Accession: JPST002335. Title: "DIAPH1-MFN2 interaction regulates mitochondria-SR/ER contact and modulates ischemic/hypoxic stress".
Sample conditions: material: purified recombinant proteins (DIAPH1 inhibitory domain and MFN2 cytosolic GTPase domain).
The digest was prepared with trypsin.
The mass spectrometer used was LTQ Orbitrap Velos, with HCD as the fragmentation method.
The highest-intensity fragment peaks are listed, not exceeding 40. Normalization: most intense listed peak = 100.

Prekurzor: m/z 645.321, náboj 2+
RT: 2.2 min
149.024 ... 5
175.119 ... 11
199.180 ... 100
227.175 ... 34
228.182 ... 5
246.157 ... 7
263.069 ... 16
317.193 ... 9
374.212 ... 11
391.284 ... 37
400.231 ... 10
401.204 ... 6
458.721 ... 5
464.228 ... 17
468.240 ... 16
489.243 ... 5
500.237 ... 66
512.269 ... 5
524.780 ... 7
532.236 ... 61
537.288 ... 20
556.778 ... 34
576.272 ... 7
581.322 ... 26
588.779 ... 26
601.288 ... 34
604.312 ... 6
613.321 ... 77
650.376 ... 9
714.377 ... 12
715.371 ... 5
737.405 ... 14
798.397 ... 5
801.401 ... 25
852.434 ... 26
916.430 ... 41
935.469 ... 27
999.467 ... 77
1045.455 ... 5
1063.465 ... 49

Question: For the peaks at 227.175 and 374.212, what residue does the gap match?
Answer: Peak-to-peak difference 147.037; matches methionine (M) with oxidation, residue mass 147.035.

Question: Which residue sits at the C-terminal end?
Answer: Arginine [R].

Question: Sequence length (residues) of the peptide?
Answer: 11 residues in total.

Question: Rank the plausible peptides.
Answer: LIM[Oxidation]DSLHM[Oxidation]AAR
Confidence: 0.99

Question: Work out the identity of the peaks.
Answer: y1 (175.119); y2 (246.157); y3 (317.193); y4 (464.228); y5 (601.288); y6 (714.377); y7 (801.401); y7^2 (401.204); y8 (916.430); y8^2 (458.721); y9 (1063.465); y9^2 (532.236); y10^2 (588.779); b2 (227.175); b3 (374.212); b4 (489.243); b5 (576.272); y4-CH4SO (400.231); y5-CH4SO (537.288); y6-CH4SO (650.376); y7-CH4SO (737.405); y8-CH4SO (852.434); y9-CH4SO (999.467); y9-H2O (1045.455); y9-CH4SO^2 (500.237); y10-CH4SO^2 (556.778); b5-CH4SO (512.269); a2 (199.180); p-CH4SO^2 (613.321); M[Oxidation]D internal (263.069)

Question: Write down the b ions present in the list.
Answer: b2, b3, b4 and b5.

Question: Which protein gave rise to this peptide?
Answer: Mitofusin-2 (MFN2, O95140), residues 374 to 384.